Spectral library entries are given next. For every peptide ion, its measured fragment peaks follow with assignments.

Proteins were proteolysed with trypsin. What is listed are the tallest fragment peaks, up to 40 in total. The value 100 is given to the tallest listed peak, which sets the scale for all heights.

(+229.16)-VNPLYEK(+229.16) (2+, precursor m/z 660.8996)
136.074 13 imm Y
156.121 7
159.131 10
173.148 10
175.156 17
176.159 28
188.159 17
195.074 6
211.144 9
212.101 7
229.167 9
230.169 100 whole tag
301.202 7
301.241 17 a1
329.237 19 b1
376.272 24 y1
443.276 28 b2
489.358 18
491.316 7
505.317 15 y2
590.350 13
625.420 11
629.401 7
652.384 20 precursor-NH3 2+
668.380 30 y3
732.442 7
803.476 7
833.435 10
874.511 7
878.514 38 y5
946.516 8
963.531 13
976.536 7
992.553 32 y6
1091.620 8
1092.620 11
1162.660 19
1163.666 31
1164.664 39
1166.663 15
Reliability: 95%

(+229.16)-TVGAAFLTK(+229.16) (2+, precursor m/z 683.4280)
120.079 8 imm F
133.065 6
136.075 6
138.091 8
144.063 5
148.061 5
156.064 5
157.132 6
158.136 8
175.118 13
175.155 8
188.155 7
214.150 6
230.168 25 whole tag
343.254 8
376.270 8 y1
428.339 10
456.334 10
473.326 39
477.324 13 y2
539.368 6
590.412 11 y3
603.368 18
611.385 6
629.377 6 b5
652.425 6
652.438 7
652.936 100
661.416 10
737.475 25 y4
766.500 42
776.458 6 b6
808.514 7 y5
832.559 7
849.537 11
896.533 10
913.533 6
936.567 16 y7
1208.726 20
1210.731 10
Reliability: 99%